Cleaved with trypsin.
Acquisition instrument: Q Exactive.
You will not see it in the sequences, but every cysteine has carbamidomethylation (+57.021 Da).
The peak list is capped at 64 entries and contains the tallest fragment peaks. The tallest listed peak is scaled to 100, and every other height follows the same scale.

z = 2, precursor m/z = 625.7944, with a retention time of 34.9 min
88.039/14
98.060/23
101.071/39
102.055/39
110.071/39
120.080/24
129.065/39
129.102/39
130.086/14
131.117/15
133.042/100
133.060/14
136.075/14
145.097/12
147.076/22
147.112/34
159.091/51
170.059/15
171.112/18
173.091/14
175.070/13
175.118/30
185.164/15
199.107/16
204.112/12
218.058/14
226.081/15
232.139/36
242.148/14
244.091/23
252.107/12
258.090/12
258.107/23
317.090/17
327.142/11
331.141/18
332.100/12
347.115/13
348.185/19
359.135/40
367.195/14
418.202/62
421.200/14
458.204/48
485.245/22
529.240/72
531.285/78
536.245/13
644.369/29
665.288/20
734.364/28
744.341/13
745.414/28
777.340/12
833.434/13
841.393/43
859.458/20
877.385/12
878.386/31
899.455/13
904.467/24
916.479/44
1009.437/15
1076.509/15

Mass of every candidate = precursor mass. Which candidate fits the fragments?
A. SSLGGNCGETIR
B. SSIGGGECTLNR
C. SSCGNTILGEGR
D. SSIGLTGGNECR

Candidate C. Counting the matched b and y ions gives 3 for A, 3 for B, 10 for C and 3 for D.

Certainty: very high
Annotated peaks: [(102.055, "imm. E"), (133.042, "imm. C(cam)"), (147.076, "a2"), (175.070, "b2"), (175.118, "y1"), (226.081, "int(GEG-H2O)"), (232.139, "y2"), (244.091, "int(GEG)"), (317.090, "b3-H2O"), (332.100, "int(CGN)"), (418.202, "y4"), (531.285, "y5"), (644.369, "y6"), (745.414, "y7"), (859.458, "y8"), (899.455, "y9-NH3"), (916.479, "y9"), (1076.509, "y10")]